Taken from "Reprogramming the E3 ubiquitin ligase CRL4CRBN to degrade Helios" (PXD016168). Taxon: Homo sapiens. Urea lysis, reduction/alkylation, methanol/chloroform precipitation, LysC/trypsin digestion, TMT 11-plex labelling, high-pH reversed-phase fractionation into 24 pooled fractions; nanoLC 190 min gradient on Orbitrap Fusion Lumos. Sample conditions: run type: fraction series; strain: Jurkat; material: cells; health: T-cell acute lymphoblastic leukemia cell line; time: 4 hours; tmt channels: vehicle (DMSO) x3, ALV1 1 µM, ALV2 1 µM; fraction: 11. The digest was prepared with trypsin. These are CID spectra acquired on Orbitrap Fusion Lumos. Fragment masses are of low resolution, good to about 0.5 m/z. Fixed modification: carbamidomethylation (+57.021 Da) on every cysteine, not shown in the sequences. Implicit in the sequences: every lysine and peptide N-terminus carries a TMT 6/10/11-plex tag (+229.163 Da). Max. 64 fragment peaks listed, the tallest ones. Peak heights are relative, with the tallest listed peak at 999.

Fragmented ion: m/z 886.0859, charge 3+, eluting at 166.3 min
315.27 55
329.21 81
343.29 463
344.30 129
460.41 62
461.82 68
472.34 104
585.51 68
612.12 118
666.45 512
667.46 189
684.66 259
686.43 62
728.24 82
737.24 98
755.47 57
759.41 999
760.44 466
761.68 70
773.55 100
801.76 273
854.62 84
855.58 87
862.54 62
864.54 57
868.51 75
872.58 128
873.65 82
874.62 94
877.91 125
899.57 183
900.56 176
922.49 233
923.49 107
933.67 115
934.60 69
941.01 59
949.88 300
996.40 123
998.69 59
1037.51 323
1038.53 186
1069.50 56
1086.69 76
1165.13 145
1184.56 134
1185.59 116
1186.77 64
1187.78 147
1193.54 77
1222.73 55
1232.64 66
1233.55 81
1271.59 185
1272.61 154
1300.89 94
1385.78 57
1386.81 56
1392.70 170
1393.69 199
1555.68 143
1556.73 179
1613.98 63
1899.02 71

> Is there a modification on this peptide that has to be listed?
The answer is no.

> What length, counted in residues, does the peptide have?
Length: 22 residues.

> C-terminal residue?
That is arginine (R).

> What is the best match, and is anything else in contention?
LPPEPGLSDSYSFDYPSDMGPR (confidence 0.99)

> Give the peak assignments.
y3 329.21, y4 460.41, y7 759.41, y8 922.49, y8^2 461.82, y9 1037.51, y10 1184.56, y11 1271.59, y15^2 862.54, y18^2 996.40, b1 343.29, b4 666.45, b7 933.67, b10 1222.73, b10^2 612.12, b11 1385.78, b12^2 737.24, b15^2 949.88, b11-H2O^2 684.66, b21-H2O^2 1232.64, a1 315.27, b4+i 667.46, y7+i 760.44, y8+i 923.49, b7+i 934.60, y9+i 1038.53, y10+i 1185.59, y11+i 1272.61, b11+i 1386.81

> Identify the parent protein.
Isoform 2 of Ribonucleoprotein PTB-binding 1 (RAVER1, Q8IY67-2), residues 574 to 595.

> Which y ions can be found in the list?
y3, y4, y7, y8, y9, y10, y11, y15 and y18.